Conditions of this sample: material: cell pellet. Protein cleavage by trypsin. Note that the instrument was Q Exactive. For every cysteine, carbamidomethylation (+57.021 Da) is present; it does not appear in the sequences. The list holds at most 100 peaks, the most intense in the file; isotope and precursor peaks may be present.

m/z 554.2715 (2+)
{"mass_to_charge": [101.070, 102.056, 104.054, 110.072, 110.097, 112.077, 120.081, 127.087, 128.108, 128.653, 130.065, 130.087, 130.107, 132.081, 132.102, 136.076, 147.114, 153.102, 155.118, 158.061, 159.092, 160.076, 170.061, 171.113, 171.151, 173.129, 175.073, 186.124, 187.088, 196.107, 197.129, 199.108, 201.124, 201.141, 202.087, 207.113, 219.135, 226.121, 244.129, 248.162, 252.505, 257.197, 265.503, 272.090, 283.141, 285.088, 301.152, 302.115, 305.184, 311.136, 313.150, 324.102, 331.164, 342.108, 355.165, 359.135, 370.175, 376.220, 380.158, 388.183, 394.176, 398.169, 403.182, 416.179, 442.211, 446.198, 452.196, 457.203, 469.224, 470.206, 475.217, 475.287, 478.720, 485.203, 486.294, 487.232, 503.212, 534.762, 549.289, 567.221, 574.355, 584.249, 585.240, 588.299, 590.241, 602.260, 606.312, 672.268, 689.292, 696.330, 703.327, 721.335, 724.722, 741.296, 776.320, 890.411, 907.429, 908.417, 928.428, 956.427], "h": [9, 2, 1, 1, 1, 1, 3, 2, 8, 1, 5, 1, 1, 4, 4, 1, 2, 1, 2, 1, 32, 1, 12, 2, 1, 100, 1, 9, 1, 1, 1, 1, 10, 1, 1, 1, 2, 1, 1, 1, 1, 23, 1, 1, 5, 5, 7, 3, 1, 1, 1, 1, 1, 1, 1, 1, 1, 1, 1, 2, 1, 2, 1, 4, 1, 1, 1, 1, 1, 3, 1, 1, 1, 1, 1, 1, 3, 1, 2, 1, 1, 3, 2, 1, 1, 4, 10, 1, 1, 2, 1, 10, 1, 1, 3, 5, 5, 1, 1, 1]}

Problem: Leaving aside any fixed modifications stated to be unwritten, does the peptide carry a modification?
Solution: No, none.

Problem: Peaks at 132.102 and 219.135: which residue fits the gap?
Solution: The difference is 87.033, which corresponds to serine (S), residue mass 87.032.

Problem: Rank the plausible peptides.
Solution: TVWDGKDSSL
ID confidence: high

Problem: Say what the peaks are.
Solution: 132.102 (y1), 159.092 (immonium W), 173.129 (a2), 175.073 (int SS), 186.124 (int GK), 201.124 (b2), 219.135 (y2), 244.129 (int KD), 301.152 (int DGK), 302.115 (int WD), 313.150 (int KDS-H2O), 331.164 (int KDS), 359.135 (int WDG), 388.183 (int GKDS), 403.182 (y4-H2O), 416.179 (int DGKD), 487.232 (int WDGK), 549.289 (y5), 588.299 (y6-H2O), 606.312 (y6), 703.327 (y7-H2O), 721.335 (y7)
Probable second peptide in the scan: QIDRAEMEIVVAGTK/3 at m/z 553.97, with 147.114 (y1), 248.162 (y2), 305.184 (y3), 376.220 (y4), 475.287 (y5), 574.355 (y6)